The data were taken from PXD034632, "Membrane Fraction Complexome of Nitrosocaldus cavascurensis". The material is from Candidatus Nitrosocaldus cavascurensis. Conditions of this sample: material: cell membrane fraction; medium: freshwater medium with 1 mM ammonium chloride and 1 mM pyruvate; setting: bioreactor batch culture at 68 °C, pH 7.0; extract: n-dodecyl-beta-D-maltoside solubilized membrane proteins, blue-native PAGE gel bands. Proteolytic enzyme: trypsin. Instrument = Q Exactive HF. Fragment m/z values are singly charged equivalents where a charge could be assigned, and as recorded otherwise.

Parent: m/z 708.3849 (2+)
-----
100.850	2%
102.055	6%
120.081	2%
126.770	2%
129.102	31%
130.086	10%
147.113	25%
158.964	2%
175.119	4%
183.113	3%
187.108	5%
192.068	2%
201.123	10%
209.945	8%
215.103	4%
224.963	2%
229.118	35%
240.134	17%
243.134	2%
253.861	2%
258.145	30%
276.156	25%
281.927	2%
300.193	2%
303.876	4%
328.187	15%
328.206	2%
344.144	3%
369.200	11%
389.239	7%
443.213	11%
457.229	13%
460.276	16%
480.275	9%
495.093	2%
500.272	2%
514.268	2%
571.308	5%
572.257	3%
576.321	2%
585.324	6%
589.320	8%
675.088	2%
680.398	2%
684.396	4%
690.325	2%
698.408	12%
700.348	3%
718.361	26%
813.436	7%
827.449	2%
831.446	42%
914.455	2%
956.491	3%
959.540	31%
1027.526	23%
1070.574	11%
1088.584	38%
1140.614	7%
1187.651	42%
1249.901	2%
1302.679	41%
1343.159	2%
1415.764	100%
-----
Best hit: IDVEKIEEAIEK, probability 99%
PTMs: none; Chemical formula: C62H106N14O23; Theoretical neutral mass: 1414.7555 Da; Precursor mass error: -0.2 ppm; Cleavages seen: 11 of 11; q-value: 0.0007; Source protein: YNCE-like beta-propeller domain-containing protein (NCAV_0415, A0A2K5APS5); Position in protein: 661-672; Species: Candidatus Nitrosocaldus
Fragment assignments:
y1	147.113
y2	276.156
y3	389.239
y4	460.276
y5	589.320
y6	718.361
y7	831.446
y8	959.540
y8(2+)	480.275
y9	1088.584
y10	1187.651
y11	1302.679
b2	229.118
b3	328.187
b4	457.229
b5	585.324
b6	698.408
b7	827.449
b8	956.491
b9	1027.526
b9(2+)	514.268
b10	1140.614
y1-18	129.102
y1-17	130.086
y2-18	258.145
y5-18	571.308
y6-18	700.348
y7-18	813.436
y9-18	1070.574
b6-18	680.398
a2	201.123
a3	300.193
precursor	1415.764
int DV-28	187.108
int DV	215.103
int IE	243.134
int DVE	344.144
int IEEA	443.213
int EKIE	500.272
imm(E)	102.055